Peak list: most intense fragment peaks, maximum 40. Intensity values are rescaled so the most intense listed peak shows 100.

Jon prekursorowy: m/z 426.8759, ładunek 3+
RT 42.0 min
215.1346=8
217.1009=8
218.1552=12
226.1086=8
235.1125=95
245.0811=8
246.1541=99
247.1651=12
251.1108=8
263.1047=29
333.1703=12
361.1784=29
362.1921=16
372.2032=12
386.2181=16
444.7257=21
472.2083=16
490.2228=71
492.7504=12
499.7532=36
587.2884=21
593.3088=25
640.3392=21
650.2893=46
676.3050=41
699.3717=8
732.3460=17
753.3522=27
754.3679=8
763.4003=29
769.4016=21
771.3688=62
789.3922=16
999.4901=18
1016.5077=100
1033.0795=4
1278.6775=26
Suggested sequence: DFQRELEDAR, 99%
Modified residues: none
Elemental formula: C53H83N17O20
Calculated monoisotopic mass: 1277.6000 Da
Share of listed intensity explained: 55%
Precursor neutral mass: 1277.606 Da
Fragment annotation: y2 = 246.1541 | b2 = 263.1047 | y3 = 361.1784 | y7++ = 444.7257 | y4-H2O = 472.2083 | y4 = 490.2228 | y8-H2O++ = 499.7532 | b5 = 676.3050 | y6 = 732.3460 | b6-H2O = 771.3688 | b6 = 789.3922 | y8-NH3 = 999.4901 | y8 = 1016.5077

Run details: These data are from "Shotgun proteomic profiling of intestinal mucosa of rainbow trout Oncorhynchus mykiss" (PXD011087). Source organism: Oncorhynchus mykiss. The sample: material: posterior intestinal mucosa; treatment: Yersinia ruckeri biotype 1 (CSF007-82) bath exposure; time: 3 days post exposure; extract: FASP tryptic digest. Proteins were proteolysed with trypsin. Instrument for these spectra: TripleTOF 5600.